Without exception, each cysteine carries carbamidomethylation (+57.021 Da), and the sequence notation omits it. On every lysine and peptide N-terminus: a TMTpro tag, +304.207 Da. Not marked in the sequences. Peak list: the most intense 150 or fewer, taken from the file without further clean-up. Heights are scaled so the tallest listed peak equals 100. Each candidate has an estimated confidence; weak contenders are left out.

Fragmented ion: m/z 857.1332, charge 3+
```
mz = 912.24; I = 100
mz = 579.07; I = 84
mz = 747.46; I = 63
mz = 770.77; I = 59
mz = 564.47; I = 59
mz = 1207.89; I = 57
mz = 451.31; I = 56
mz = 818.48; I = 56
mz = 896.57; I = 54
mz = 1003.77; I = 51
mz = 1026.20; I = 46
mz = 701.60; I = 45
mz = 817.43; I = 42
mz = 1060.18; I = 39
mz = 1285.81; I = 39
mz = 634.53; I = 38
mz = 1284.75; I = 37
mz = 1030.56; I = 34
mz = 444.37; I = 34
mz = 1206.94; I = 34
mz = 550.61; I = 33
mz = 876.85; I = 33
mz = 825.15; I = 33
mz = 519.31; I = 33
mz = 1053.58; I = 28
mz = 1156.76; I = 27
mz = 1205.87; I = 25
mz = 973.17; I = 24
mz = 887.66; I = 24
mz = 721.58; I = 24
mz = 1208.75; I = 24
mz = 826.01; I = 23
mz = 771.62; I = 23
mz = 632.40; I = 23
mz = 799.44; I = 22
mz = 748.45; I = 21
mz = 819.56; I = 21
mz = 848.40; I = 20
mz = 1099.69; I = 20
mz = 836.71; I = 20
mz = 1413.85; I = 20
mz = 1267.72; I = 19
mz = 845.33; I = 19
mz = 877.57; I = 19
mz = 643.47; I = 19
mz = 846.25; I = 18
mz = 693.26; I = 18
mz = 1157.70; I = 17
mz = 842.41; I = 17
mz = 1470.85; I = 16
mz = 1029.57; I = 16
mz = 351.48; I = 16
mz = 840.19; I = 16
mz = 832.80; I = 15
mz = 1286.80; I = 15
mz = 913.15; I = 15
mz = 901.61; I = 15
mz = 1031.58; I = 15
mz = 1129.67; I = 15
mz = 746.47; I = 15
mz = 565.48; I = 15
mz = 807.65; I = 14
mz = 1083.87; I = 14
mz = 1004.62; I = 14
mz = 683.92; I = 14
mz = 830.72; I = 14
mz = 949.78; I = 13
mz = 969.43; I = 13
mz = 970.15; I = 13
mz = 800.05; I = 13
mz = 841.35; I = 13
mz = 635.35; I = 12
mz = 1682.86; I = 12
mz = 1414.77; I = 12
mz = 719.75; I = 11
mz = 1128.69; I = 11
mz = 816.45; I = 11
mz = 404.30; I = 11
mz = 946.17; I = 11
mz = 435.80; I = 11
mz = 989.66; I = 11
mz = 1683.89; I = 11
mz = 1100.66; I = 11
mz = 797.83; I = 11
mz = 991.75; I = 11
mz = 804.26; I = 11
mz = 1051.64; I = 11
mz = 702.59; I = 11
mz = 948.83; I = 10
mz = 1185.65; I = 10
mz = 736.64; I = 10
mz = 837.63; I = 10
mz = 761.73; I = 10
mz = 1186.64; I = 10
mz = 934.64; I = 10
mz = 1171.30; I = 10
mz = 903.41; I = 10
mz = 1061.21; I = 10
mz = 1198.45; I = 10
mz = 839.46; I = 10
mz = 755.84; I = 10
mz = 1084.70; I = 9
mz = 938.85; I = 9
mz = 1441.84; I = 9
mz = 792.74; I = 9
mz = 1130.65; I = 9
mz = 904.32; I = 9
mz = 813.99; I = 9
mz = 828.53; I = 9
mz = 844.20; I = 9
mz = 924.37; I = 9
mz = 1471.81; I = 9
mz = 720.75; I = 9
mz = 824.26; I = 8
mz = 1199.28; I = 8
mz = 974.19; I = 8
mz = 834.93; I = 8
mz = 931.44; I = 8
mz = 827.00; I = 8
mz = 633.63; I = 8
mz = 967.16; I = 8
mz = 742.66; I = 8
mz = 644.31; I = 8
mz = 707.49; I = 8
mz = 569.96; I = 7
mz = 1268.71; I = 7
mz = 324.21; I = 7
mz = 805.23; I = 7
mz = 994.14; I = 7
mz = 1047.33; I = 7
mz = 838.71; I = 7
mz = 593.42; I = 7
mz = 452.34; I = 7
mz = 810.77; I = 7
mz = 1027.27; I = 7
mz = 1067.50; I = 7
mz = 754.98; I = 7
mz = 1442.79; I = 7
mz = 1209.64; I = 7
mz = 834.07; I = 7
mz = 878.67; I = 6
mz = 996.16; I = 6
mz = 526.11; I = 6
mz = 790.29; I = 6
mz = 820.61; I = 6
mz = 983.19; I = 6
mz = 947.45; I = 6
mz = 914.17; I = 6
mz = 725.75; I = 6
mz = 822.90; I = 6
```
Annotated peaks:
451.31 y1 +K
564.47 y2 +L
701.60 y3 +H
887.66 y4 +W
444.37 y4²⁺
1099.69 y6 +PD
550.61 y6²⁺
1156.76 y7 +G
1285.81 y8 +Q(deam)
1441.84 y10 +GV
721.58 y10²⁺
770.77 y11²⁺ +V
828.53 y12²⁺ +D
876.85 y13²⁺ +P
912.24 y14²⁺ +A
1026.20 y16²⁺ +IN
1083.87 y17²⁺ +D
404.30 b1 +V
519.31 b2 +D
632.40 b3 +I
746.47 b4 +N
817.43 b5 +A
1029.57 b7 +PD
1128.69 b8 +V
1185.65 b9 +G
593.42 b9²⁺
1284.75 b10 +V
1413.85 b11 +Q(deam)
707.49 b11²⁺
1470.85 b12 +G
1682.86 b14 +PD
1003.77 b16²⁺ +WH
1060.18 b17²⁺ +L
896.57 b6-H2O
1267.72 y8-H2O or b10-NH3
452.34 y1 isotope
565.48 y2 isotope
702.59 y3 isotope
1100.66 y6 isotope
1157.70 y7 isotope
1286.80 y8 isotope
1414.77 b11 isotope
1442.79 y10 isotope
1471.81 b12 isotope
1683.89 b14 isotope
Rank 1: VDINAPDVGVQ(deam)GPDWHLK (confidence 0.95)
Mods: deamidation on Q11; Chemical formula: C104[13C]14H183N25[15N]4O34; Monoisotopic mass: 2568.3833 Da; Mass error: -2.2 ppm; Share of listed intensity explained: 43%; Bond coverage: 16 of 17; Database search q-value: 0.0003; From protein: Neuroblast differentiation-associated protein AHNAK (AHNAK, Q09666); Protein positions: 2620-2637; Taxon: Homo sapiens; Neutral mass: 2568.378 Da; Order not fixed by the main ion series: P13-D14

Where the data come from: Organism: Homo sapiens. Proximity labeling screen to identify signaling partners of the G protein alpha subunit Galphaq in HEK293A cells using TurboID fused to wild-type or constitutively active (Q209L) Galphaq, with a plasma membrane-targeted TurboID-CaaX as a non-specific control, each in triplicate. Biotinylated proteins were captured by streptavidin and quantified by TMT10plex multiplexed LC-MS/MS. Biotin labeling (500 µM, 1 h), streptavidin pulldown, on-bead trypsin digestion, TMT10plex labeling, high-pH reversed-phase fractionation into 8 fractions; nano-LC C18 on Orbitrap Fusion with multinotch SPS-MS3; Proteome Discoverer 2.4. Sample conditions: strain: HEK293A; material: cells; extract: streptavidin pulldown of biotinylated proteins; multiplexed conditions: Galphaq(Q209L)-TurboID, Galphaq(wild type)-TurboID, TurboID-CaaX control. Protease for the digest: trypsin. Run on Orbitrap Fusion, fragmented with CID. MS2 resolution: low (0.5 m/z tolerance).